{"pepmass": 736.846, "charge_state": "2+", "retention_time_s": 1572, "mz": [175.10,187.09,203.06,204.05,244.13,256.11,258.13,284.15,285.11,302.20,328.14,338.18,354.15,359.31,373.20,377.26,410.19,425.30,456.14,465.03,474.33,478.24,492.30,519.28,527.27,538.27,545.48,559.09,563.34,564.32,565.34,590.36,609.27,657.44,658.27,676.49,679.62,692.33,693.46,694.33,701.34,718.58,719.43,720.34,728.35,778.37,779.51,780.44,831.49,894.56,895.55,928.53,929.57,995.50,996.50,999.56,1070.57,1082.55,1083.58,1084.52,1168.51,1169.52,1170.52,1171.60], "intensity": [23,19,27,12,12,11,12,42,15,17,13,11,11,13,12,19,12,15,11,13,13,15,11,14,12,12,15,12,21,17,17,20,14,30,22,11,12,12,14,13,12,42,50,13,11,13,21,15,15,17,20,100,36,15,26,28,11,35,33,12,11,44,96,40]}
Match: DGETAAPGALAQDEK
Confidence: 99%
Modifications: none
Intensity explained: 32%
Cleavages seen: 9 of 14
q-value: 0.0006
Order taken from the database: G2-E3, G8-L10, D13-K15
Interpreted peaks:
928.53	y9
284.15	b3-H2O
1171.60	y12
929.57	y9 iso1
1082.55	b12
999.56	y10
590.36	y5
302.20	b3
831.49	y8
519.28	y4
465.03	y9++
474.33	b5
527.27	b6-H2O
679.62	y14++
373.20	y3-H2O
1070.57	y11
456.14	b5-H2O

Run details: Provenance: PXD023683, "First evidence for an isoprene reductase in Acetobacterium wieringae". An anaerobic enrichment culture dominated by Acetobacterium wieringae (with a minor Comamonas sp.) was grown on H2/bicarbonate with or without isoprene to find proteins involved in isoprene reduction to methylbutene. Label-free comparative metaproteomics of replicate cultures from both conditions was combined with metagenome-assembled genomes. Experimental condition: organism: enrichment culture (Acetobacterium wieringae and Comamonas sp.); material: cells; medium: H2/bicarbonate minimal medium; treatment: no isoprene; time: 10 days. The enzyme used for digestion was trypsin. The spectra come from Orbitrap Fusion Lumos, and fragmentation was by HCD. MS2 resolution: low (0.5 m/z tolerance).